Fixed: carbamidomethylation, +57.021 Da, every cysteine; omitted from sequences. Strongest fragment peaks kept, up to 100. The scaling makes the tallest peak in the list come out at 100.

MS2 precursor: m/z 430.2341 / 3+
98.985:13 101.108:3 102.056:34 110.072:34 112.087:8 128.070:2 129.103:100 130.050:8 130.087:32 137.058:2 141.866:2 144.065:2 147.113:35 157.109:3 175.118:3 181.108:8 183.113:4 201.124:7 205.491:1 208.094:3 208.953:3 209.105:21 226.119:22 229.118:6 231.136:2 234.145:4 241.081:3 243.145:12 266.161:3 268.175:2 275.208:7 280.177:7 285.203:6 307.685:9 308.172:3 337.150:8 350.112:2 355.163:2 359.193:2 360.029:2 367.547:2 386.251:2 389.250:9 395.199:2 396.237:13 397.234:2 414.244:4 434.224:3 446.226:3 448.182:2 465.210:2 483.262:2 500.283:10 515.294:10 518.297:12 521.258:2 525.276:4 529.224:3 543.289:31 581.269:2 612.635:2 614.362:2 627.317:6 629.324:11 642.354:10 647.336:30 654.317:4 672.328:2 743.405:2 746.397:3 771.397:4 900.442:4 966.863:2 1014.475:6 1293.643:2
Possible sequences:
1) RKEEVEENKK | 99%
Mods: none
Monoisotopic mass: 1287.6783 Da
Matched intensity: 62%
Source protein: Bromodomain-containing protein 4 (BRD4, O60885)
Residues: 553-562
Protein's organism: Homo sapiens
Explained peaks: [(101.108, "imm. K"), (102.056, "imm. E"), (112.087, "imm. R-NH3"), (129.103, "y1-H2O"), (130.087, "y1-NH3"), (147.113, "y1"), (268.175, "b2-NH3"), (275.208, "y2"), (285.203, "b2"), (386.251, "a3"), (389.250, "y3"), (396.237, "b3-H2O"), (414.244, "b3"), (500.283, "y4-H2O"), (515.294, "a4"), (518.297, "y4"), (525.276, "b4-H2O"), (543.289, "b4"), (614.362, "a5"), (629.324, "y5-H2O"), (642.354, "b5"), (647.336, "y5"), (743.405, "a6"), (746.397, "y6"), (771.397, "b6"), (900.442, "b7"), (1014.475, "b8")]

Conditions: Sample origin: Homo sapiens. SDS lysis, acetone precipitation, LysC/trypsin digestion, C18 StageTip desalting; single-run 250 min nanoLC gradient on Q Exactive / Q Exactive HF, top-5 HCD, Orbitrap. Experimental condition: material: cell line; strain: HEYA8. Protease: trypsin. Fragmentation was carried out by HCD.